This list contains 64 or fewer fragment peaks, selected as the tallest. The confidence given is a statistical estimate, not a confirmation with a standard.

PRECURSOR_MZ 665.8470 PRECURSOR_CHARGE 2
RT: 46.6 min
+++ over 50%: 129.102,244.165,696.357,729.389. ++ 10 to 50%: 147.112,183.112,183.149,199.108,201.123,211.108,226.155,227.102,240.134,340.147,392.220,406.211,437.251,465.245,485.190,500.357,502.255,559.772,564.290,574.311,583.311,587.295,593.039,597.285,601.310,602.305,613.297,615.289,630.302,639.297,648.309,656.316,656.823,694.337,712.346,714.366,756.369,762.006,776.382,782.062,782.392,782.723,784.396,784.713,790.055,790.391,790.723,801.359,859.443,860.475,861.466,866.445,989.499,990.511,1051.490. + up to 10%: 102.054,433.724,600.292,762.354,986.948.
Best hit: LVDHHPEGLSAR, fairly high, 90%
Modified residues: none
Theoretical neutral mass: 1329.6789 Da
Matched intensity: 20%
Bonds covered: 4 of 11
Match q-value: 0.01
Observed mass: 1329.679 Da
Order taken from the database: L1-V2, P6-R12
Interpreted peaks:
102.054	immonium E
433.724	y8++
437.251	a4+
465.245	b4+
502.255	y9++
559.772	y10++
574.311	a5+
600.292	y11-H2O++
602.305	b5+
729.389	y7+
866.445	y8+

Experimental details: Conditions of this sample: organism: Saccharomyces cerevisiae. Enzyme: trypsin. Note that fragmentation was by HCD.